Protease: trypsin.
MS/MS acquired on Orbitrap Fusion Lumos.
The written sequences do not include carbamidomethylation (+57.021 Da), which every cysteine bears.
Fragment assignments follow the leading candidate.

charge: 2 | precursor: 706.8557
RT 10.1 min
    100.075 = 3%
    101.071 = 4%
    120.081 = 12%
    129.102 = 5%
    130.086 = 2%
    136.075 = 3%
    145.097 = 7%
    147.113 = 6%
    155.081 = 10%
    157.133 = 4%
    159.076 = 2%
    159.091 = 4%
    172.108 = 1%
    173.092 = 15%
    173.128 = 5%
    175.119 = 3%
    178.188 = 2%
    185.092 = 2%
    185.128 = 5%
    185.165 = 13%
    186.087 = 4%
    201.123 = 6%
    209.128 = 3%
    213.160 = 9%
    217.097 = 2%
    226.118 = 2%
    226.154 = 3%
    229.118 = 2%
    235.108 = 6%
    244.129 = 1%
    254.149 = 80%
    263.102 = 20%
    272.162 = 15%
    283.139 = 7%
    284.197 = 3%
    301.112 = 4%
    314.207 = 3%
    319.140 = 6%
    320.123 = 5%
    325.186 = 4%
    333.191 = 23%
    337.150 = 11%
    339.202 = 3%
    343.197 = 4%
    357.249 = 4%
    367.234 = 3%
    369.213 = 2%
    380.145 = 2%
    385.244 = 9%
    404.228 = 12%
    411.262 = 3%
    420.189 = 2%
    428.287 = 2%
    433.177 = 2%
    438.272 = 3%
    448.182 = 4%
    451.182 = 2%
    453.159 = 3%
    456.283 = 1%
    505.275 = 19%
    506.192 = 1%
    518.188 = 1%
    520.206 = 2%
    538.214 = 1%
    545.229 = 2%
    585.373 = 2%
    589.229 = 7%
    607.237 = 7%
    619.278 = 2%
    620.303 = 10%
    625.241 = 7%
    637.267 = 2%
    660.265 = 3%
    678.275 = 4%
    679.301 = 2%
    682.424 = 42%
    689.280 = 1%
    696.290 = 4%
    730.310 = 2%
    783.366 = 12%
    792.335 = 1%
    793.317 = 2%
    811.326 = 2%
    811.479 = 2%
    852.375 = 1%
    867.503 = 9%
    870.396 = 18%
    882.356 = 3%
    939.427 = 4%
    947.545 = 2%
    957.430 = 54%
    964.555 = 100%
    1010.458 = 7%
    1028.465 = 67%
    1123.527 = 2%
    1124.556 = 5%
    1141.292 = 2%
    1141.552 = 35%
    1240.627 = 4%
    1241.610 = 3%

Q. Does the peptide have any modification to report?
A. No, none to report.

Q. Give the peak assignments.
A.
- y(1) +K, 147.113
- y(2) +W, 333.191
- y(3) +A, 404.228
- y(4) +T, 505.275
- y(5) +D, 620.303
- y(6) +Y, 783.366
- y(7) +S, 870.396
- y(8) +S, 957.430
- y(9) +A, 1028.465
- y(10) +L, 1141.552
- y(11) +V, 1240.627
- b(2) +AT, 173.092
- b(3) +V, 272.162
- b(4) +L, 385.244
- b(5) +A, 456.283
- y(1)-H2O, 129.102
- y(1)-NH3, 130.086
- y(8)-H2O, 939.427
- y(9)-H2O, 1010.458
- b(2)-H2O, 155.081
- b(3)-H2O, 254.149
- b(4)-H2O, 367.234
- b(5)-H2O, 438.272
- a(2), 145.097
- a(4), 357.249
- a(5), 428.287
- int(LA-CO), 157.133
- int(AS), 159.076
- int(TV-CO), 173.128
- int(LA), 185.128
- int(VL-CO), 185.165
- int(TV), 201.123
- int(VL), 213.160
- int(VLA), 284.197
- int(TVL), 314.207
- int(YDT), 380.145
- int(YDTA), 451.182
- int(SSYD), 453.159
- imm Y, 136.075
- imm W, 159.091

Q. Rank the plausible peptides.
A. ATVLASSYDTAWK
How sure: almost certain, 99%
Another precursor seems to contribute: FDGQPGQPSLLPR [z=2] - y(1) 175.119, b(2) 263.102, b(3) 320.123, b(4) 448.182, y(5) 585.373, y(6) 682.424, b(7) 730.310, y(8) 867.503, y(9) 964.555